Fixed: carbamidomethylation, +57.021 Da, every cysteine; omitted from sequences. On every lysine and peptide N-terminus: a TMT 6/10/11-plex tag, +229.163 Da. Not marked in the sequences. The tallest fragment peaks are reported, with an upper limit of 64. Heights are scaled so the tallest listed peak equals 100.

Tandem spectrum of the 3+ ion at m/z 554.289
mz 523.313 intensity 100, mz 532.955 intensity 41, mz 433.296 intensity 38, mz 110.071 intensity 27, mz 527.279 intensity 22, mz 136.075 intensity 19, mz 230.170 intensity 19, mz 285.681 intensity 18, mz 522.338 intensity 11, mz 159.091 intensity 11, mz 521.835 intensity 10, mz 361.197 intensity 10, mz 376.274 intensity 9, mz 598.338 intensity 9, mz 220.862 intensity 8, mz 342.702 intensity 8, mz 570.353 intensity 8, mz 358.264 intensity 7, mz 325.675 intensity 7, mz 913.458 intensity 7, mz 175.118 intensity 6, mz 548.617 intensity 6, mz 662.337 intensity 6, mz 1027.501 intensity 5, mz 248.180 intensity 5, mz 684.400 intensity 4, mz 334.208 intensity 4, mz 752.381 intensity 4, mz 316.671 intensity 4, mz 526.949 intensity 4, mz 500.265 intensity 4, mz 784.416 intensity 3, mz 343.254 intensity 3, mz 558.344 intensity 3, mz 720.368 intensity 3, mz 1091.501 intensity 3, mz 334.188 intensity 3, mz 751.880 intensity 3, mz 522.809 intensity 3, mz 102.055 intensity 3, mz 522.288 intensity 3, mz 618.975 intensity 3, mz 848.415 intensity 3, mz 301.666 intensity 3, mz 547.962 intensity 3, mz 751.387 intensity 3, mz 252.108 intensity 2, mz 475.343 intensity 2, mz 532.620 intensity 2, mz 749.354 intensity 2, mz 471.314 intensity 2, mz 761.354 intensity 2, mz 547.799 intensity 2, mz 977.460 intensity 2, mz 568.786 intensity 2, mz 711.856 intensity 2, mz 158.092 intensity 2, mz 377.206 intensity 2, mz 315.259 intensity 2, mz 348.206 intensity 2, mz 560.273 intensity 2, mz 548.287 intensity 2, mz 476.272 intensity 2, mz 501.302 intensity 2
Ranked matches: {"M(+15.99)VGEWENHGK": "99%"}
Modified residues: oxidation on M1 | Monoisotopic mass: 1659.8445 Da | Explained intensity: 48% | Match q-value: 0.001 | From protein: Lipoprotein (DQK91_13625, A0A6P1ZEJ6) | Taxon: Oceanidesulfovibrio marinus
Fragment matches:
E immonium 102.055
H immonium 110.071
W immonium 159.091
tag ion 230.170
y3^2+ 285.681
y4-17^2+ 334.188
y4^2+ 342.702
y1-18 358.264
y1 376.274
b1 377.206
y2 433.296
b2 476.272
y6^2+ 500.265
prec-64^3+ 532.955
prec-18^3+ 548.287
prec-17^3+ 548.617
y3 570.353
b4-64 598.338
b4 662.337
y4 684.400
b5-64 784.416
b5 848.415
b6-64 913.458
b6 977.460
b7-64 1027.501
b7 1091.501

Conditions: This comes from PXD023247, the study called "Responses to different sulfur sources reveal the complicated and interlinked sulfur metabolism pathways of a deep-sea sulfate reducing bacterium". The origin of the sample is Oceanidesulfovibrio marinus. Sample conditions: run type: fraction series; strain: CS1; material: cells. Proteins were cut into peptides with trypsin. The instrument in this experiment was Q Exactive Plus; ions were fragmented by HCD.